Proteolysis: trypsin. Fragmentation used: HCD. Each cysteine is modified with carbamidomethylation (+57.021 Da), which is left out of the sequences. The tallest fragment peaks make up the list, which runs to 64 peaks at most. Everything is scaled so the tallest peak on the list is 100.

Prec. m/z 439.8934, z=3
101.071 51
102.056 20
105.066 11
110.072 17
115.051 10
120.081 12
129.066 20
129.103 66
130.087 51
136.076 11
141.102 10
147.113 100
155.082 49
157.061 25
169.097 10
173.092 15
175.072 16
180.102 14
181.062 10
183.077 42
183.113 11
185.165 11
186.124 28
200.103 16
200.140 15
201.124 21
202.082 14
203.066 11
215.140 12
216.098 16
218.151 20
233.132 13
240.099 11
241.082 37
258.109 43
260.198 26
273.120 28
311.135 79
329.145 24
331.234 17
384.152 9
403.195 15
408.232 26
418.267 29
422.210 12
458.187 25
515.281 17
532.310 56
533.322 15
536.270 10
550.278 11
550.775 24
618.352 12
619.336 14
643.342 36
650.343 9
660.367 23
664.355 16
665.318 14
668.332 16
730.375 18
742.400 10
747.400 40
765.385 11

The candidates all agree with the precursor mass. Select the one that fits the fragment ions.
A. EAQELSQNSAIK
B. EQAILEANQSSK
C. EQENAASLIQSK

Choice A, EAQELSQNSAIK.

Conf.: 0.98
Marked peaks: {"imm. Q": 101.07, "a1": 102.06, "y1-18": 129.10, "y1-17": 130.09, "y1": 147.11, "a2": 173.09, "b2-18": 183.08, "int(AQ)": 200.10, "y4-17^2+": 201.12, "int(NS)": 202.08, "int(SQ)": 216.10, "int(QE-18)": 240.10, "int(QE)": 258.11, "y2": 260.20, "int(NSA)": 273.12, "b3-18": 311.14, "b3": 329.15, "y3": 331.23, "y4": 418.27, "b4": 458.19, "y5-17": 515.28, "y5": 532.31, "y6-17": 643.34, "y6": 660.37, "y7-17": 730.38, "y7": 747.40}